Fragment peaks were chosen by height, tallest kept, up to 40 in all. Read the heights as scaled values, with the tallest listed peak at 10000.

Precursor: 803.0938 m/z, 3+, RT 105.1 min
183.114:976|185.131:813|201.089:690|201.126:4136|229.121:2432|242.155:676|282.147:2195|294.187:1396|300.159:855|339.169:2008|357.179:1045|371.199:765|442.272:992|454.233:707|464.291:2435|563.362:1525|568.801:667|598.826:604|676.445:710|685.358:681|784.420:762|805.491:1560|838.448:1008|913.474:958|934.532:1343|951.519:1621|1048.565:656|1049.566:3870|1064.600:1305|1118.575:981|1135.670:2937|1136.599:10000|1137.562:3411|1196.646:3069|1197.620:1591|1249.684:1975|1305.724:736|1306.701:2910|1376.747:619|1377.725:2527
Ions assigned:
1196.646	y(11)
1377.725	b(14)-18
282.147	b(3)-18
913.474	y(8)
300.159	b(3)
784.420	y(7)
454.233	b(5)-18
201.089	b(2)
685.358	y(6)
598.826	y(11)^2+
Ranked matches:
- AEVTAPDVEVSLPSVEVDVQAPR, 0.90
Modifications: none; Chemical formula: C104H171N27O38; Precursor error: +13.2 ppm; Backbone bonds with an ion: 6 of 22; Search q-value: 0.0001; Species: Homo sapiens

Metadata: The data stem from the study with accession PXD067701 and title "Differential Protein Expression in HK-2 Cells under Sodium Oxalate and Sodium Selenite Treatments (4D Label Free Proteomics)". Biological source: Homo sapiens. Conditions of this sample: strain: HK-2; material: cells; treatment: sodium oxalate. Proteins were cut into peptides with trypsin. Acquisition: HCD on Q Exactive.